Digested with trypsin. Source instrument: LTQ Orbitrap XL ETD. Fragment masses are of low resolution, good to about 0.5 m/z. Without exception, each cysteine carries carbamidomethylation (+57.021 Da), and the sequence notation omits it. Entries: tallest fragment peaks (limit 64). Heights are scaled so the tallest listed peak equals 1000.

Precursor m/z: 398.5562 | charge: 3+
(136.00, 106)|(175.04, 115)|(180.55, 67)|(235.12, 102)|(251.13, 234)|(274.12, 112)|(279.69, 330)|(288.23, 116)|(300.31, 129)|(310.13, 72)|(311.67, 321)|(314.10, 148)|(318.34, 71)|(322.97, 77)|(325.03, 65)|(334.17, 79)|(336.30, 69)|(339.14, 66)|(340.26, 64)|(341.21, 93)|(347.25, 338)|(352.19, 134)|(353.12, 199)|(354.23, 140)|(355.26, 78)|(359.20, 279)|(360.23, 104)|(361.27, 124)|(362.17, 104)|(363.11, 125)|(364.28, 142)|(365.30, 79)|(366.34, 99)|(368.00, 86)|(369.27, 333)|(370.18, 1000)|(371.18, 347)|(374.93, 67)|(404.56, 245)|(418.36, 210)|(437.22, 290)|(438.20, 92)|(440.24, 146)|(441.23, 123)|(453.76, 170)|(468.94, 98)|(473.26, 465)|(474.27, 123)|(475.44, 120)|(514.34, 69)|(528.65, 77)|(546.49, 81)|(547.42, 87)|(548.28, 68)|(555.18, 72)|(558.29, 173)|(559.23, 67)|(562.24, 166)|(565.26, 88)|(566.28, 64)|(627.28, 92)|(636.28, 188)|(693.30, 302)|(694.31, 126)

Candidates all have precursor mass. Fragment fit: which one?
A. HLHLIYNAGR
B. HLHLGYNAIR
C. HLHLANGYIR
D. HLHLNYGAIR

B - HLHLGYNAIR. Matches among the b and y ions: 5 for A, 16 for B, 8 for C and 10 for D.

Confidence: 99%
Matched peaks:
b3-H2O 370.18
y4 473.26
b3-H2O+i 371.18
y6(2+) 347.25
b5(2+) 279.69
y6 693.30
y3 359.20
b2 251.13
b7(2+) 418.36
y5 636.28
b5 558.29
b8(2+) 453.76
y6+i 694.31
b6(2+) 361.27
y4+i 474.27
y2 288.23
y1 175.04
Imm-Y 136.00
y3-H2O 341.21
b5+i 559.23